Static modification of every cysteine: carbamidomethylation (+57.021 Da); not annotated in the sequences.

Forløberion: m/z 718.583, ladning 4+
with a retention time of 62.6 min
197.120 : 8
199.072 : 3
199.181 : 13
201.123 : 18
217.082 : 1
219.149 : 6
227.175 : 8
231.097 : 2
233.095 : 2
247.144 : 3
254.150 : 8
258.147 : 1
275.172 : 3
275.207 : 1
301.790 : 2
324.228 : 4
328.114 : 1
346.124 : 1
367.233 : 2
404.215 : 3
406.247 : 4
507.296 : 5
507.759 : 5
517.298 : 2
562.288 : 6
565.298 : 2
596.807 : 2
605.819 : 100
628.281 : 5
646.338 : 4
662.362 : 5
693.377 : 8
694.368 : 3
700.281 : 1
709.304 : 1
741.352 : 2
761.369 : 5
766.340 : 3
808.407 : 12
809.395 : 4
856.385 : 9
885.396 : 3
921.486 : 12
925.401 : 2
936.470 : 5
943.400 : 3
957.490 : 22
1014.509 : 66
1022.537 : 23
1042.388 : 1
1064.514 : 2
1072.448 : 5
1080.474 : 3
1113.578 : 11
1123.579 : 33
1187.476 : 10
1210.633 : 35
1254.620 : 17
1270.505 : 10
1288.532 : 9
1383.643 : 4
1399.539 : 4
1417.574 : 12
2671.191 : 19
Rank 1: TVFVEHDLDSEDTEMTTIDWTMKK
Match confidence: strong, 90%
Monoisotopic mass: 2870.2990 Da | Explained intensity: 30% | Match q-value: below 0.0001 | Order not shown by the fragments: T1-V2, F3-E14
Fragment matches: [(201.123, "b2"), (254.150, "y4^2+"), (275.207, "y2"), (328.114, "internal EDT-18"), (346.124, "internal EDT"), (406.247, "y3"), (507.296, "y4"), (562.288, "y9^2+"), (693.377, "y5"), (808.407, "y6"), (856.385, "y14-17^2+"), (921.486, "y7"), (925.401, "b16^2+"), (1022.537, "y8"), (1123.579, "y9"), (1254.620, "y10"), (2671.191, "y22")]
Likely interfering peptide: ILPVGPVDEIEQK (2+), giving b2 227.175, y2 275.172, b3 324.228, y3 404.215, y4 517.298, y5 646.338, y6 761.369, y8 957.490, y9 1014.509, y10 1113.578, y11 1210.633

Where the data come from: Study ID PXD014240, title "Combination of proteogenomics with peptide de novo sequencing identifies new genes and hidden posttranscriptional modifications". The specimen is from Sordaria macrospora. Experimental condition: strain: R19027 (wild type); genotype: wild type; genome: PRJNA391581; material: mycelium; time: 7 days; medium: BMM liquid medium; method: trypsin digestion, pH 8. Digestion: trypsin.